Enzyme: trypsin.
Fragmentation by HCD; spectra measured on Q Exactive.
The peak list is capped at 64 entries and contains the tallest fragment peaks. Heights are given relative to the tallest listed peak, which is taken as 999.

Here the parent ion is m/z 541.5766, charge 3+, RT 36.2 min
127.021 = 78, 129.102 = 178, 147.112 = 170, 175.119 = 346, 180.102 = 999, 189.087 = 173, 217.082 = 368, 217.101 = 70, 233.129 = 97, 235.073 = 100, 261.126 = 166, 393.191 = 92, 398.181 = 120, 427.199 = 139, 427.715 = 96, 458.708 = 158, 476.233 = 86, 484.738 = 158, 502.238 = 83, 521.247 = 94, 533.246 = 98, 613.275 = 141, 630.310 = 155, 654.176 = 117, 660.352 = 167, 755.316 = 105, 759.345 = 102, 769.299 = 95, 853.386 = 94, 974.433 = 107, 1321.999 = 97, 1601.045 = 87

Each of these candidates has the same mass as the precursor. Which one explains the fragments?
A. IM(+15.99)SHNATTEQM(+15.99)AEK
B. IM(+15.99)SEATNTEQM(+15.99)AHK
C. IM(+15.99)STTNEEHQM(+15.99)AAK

Answer: B
Matched b and y ions stand at 3 for A, 6 for B and 3 for C.

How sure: 0.99
Assignments:
y1-H2O	129.102
y1	147.112
a2	233.129
b2	261.126
y4	502.238
y5-NH3	613.275
y13(2+)	755.316
y6	759.345
y8	974.433